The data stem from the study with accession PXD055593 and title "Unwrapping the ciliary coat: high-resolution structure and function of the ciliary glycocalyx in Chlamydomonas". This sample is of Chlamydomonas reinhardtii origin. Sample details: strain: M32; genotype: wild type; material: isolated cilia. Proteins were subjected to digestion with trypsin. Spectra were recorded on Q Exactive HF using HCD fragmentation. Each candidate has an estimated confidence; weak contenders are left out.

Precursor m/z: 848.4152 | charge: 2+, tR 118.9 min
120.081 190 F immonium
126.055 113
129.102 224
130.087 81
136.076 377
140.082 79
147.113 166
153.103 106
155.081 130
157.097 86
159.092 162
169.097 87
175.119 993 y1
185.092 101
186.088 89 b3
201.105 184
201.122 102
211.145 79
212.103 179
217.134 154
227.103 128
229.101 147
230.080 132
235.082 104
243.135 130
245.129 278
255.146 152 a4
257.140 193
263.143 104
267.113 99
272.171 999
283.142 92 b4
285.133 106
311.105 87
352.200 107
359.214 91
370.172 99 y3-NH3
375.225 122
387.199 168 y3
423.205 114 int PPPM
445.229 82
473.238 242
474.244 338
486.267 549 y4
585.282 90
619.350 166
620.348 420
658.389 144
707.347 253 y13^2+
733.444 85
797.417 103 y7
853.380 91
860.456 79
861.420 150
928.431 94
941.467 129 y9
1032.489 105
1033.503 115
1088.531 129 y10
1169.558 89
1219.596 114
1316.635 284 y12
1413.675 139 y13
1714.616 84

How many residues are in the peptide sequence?
It has 17 residues.

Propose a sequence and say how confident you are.
GGAPPPMFSGPVDVPDR - secure, 98%

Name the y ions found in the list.
y1, y3, y4, y7, y9, y10, y12 and y13.